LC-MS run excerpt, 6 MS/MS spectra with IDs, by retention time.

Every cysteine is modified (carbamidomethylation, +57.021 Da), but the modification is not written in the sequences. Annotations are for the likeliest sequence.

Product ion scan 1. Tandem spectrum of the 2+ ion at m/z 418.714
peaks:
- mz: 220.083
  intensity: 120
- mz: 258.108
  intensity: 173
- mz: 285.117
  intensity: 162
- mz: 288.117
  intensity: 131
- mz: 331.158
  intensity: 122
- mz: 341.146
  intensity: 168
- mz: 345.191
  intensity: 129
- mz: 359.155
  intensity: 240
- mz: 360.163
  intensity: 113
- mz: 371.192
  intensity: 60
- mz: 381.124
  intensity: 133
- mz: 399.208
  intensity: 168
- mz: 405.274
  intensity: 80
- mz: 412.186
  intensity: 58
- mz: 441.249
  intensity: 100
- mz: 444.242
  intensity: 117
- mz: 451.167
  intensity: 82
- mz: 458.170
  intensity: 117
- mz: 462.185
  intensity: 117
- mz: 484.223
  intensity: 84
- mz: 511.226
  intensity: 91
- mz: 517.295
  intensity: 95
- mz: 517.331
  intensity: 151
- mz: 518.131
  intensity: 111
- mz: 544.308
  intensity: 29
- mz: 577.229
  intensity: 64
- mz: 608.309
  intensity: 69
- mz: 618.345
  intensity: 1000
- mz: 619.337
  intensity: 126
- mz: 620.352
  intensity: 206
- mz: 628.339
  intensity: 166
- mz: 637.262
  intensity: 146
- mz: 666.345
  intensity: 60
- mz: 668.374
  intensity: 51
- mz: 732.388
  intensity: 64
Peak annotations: 258.108 is int. DAA; 288.117 is int. TDA; 359.155 is int. TDAA; 371.192 is int. DAAL; 517.295 is y5; 577.229 is b6; 618.345 is y6
Likeliest peptide: SMTDAALK - fairly confident, 90%
PTMs: none
Molecular formula: C34H61N9O13S
Theoretical neutral mass: 835.4110 Da

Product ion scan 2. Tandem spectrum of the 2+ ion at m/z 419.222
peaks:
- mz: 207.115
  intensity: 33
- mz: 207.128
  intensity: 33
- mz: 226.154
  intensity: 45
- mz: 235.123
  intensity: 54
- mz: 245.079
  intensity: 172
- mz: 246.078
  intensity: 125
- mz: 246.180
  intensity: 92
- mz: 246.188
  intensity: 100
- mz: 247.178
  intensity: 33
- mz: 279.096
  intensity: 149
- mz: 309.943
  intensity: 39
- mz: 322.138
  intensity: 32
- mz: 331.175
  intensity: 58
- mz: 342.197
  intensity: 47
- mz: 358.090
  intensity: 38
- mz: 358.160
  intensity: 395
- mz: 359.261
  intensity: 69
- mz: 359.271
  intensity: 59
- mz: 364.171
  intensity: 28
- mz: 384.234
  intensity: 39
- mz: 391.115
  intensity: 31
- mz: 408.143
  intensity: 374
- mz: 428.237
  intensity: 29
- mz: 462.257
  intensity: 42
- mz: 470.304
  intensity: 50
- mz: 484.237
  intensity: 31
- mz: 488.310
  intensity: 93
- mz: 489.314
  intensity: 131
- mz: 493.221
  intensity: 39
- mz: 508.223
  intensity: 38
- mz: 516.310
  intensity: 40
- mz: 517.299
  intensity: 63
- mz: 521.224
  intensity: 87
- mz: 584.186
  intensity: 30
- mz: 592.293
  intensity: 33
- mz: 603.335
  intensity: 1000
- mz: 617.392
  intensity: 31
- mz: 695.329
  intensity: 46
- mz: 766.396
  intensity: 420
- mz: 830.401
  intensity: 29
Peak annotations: 207.115 is a2; 245.079 is int. DE; 246.180 is y2; 279.096 is int. YD; 322.138 is a3; 358.160 is int. DEL; 359.261 is y3; 470.304 is y4-H2O; 488.310 is y4; 521.224 is int. YDEL; 603.335 is y5; 766.396 is y6
Likeliest peptide: AYDELVK - confident, 99%
PTMs: none
Molecular formula: C38H60N8O13
Theoretical neutral mass: 836.4280 Da

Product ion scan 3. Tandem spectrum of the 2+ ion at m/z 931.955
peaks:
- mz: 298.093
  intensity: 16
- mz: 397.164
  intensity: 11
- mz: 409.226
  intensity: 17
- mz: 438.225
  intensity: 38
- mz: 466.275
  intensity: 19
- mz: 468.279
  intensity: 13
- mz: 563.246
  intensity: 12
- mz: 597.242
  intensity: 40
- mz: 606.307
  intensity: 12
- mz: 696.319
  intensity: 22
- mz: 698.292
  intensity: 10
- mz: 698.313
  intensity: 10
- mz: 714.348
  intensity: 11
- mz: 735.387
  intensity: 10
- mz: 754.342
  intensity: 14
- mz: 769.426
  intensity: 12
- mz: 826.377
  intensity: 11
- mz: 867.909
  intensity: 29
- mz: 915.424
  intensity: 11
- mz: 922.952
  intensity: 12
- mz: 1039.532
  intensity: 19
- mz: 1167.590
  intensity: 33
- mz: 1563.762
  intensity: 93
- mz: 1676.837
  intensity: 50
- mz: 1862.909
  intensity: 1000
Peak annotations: 466.275 is y3; 597.242 is b5; 696.319 is b6; 922.952 is parent-H2O^2; 1039.532 is y8; 1167.590 is y10; 1563.762 is y13; 1676.837 is y14; 1862.909 is parent
Likeliest peptide: GELHCVGATTLEEYRK - fairly confident, 90%
PTMs: only the fixed ones
Molecular formula: C79H127N23O27S
Theoretical neutral mass: 1861.8992 Da

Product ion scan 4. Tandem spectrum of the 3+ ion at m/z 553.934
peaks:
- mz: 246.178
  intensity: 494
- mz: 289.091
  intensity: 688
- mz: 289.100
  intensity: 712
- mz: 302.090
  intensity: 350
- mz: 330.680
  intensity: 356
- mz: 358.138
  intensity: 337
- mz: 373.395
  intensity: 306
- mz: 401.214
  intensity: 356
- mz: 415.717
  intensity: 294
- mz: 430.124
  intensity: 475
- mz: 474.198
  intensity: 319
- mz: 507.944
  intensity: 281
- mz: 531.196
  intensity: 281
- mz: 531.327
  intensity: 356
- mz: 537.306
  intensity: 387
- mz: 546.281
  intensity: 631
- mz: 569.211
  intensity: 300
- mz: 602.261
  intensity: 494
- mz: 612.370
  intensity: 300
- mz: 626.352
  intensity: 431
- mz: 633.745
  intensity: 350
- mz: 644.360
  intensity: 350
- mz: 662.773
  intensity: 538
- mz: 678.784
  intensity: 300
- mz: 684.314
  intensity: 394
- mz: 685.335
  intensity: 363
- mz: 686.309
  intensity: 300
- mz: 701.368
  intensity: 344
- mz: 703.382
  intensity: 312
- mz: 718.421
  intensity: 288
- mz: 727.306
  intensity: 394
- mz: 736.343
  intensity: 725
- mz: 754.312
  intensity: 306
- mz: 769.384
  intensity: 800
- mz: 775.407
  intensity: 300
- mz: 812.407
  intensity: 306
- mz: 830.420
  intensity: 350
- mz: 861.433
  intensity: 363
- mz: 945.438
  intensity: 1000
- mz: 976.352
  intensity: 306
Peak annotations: 246.178 is y2; 415.717 is y7^2; 602.261 is b5; 644.360 is y5; 685.335 is y12-NH3^2; 701.368 is y6; 812.407 is y7-H2O; 830.420 is y7; 945.438 is y8
Likeliest peptide: LCQEAIDEGFNHVK - fairly confident, 90%
PTMs: only the fixed ones
Molecular formula: C71H110N20O24S
Theoretical neutral mass: 1658.7723 Da

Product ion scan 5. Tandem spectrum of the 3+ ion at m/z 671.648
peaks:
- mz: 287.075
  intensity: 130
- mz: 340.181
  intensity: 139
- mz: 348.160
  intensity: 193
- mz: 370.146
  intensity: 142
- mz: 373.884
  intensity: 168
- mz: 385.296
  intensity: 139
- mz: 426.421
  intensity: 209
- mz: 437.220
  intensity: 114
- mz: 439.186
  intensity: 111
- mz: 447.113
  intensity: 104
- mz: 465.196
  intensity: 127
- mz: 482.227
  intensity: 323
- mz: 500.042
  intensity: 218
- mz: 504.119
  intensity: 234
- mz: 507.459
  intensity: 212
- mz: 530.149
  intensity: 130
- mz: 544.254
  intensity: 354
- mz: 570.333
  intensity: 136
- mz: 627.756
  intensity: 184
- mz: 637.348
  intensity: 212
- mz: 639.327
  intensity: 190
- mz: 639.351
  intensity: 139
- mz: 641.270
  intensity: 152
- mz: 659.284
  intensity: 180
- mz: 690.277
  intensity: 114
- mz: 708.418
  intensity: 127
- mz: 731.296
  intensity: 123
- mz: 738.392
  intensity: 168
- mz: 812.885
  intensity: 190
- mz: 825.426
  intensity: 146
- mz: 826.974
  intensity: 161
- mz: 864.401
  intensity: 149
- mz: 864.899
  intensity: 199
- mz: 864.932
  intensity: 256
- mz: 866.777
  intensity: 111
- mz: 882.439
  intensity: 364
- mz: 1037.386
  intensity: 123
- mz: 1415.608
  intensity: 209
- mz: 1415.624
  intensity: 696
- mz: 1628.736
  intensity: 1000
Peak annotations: 482.227 is b5-NH3; 637.348 is y5; 738.392 is y6; 825.426 is y7; 864.401 is y16^2; 864.899 is y16^2 isotope; 882.439 is y8; 1415.608 is y13; 1628.736 is y15
Likeliest peptide: DGLVNVVGGCCGSTPDHIR - fairly confident, 90%
PTMs: only the fixed ones
Molecular formula: C81H133N27O29S2
Theoretical neutral mass: 2011.9204 Da

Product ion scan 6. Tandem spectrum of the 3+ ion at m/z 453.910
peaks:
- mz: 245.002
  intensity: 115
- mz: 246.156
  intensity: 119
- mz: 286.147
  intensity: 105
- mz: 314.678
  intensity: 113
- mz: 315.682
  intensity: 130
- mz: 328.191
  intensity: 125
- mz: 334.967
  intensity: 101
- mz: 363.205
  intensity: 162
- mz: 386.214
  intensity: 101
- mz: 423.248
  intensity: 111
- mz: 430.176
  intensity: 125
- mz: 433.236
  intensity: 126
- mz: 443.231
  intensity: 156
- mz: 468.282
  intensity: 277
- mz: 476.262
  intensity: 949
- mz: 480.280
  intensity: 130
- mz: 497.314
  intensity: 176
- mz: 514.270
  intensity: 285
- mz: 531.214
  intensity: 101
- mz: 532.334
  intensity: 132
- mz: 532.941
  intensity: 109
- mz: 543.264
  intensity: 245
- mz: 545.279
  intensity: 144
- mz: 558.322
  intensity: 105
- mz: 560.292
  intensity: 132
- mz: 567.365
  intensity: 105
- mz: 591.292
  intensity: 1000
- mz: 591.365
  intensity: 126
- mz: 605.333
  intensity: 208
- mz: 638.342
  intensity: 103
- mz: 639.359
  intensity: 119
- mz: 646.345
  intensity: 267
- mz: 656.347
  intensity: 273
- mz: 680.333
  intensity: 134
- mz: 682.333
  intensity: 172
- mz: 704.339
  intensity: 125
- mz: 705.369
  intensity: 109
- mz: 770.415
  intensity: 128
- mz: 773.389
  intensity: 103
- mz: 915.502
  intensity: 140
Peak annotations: 468.282 is int. KEPL; 476.262 is y4; 543.264 is b5; 591.292 is y5; 638.342 is b6-H2O; 656.347 is b6
Likeliest peptide: MGKEPLLDLGMR - fairly confident, 90%
PTMs: none
Molecular formula: C58H102N16O17S2
Theoretical neutral mass: 1358.7050 Da

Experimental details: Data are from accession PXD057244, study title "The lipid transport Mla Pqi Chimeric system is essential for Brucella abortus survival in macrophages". Species: Brucella abortus. The sample: material: cell lysate; extract: Strep-tag affinity pull-down of MpcA (MagStrep XT beads). Peptides were generated by digestion with trypsin. Data were collected on timsTOF Pro.